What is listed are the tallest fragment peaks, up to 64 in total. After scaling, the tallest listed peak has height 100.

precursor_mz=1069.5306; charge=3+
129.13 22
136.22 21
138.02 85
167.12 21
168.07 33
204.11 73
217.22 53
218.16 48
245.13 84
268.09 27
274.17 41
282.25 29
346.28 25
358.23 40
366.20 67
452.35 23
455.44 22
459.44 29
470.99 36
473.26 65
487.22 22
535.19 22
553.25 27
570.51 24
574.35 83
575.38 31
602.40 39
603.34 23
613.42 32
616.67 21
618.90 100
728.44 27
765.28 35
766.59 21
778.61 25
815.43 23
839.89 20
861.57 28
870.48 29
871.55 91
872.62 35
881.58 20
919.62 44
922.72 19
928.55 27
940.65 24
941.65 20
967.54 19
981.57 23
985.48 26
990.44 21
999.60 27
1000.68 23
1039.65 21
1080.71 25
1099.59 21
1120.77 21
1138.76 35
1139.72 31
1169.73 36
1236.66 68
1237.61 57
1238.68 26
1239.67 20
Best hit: VAPLATTEDSLASIPFIDEPTS(ph)PSIDLQAK
Probability: 0.95
Calculated mass: 3205.5683 Da; Error: +0.5 ppm; Bonds covered: 13 of 29; Source protein: Rho GTPase-activating protein 23 (ARHGAP23, Q9P227); Protein's organism: Homo sapiens; Order not shown by the fragments: V1-P3, L4-A5, T7-S10, L11-A12, S13-I14, P15-E19, T21-S22, P23-I25, A29-K30
Labelled peaks:
* 129.13 = y1-18
* 218.16 = y2
* 268.09 = b3
* 346.28 = y3
* 452.35 = b5
* 459.44 = y4
* 470.99 = y9-98^2+
* 553.25 = b6
* 570.51 = y10^2+
* 574.35 = y5
* 575.38 = y5 13C
* 618.90 = y11^2+
* 870.48 = a9 or y16-98^2+
* 871.55 = y8
* 872.62 = y8 13C
* 919.62 = y16^2+
* 940.65 = y9-98
* 985.48 = b10
* 1080.71 = b11-18
* 1138.76 = y11-98
* 1139.72 = y11-98 13C
* 1169.73 = b12
* 1236.66 = y11
* 1237.61 = y11 13C

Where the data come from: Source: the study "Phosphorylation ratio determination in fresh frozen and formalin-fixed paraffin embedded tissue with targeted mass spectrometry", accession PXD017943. Derived from Homo sapiens. The sample: material: formalin-fixed paraffin-embedded brain tissue; clinical group: glioblastoma multiforme. The experiment used Orbitrap Fusion Lumos as its mass spectrometer. Fragments were measured at unit resolution, so match them within 0.5 m/z.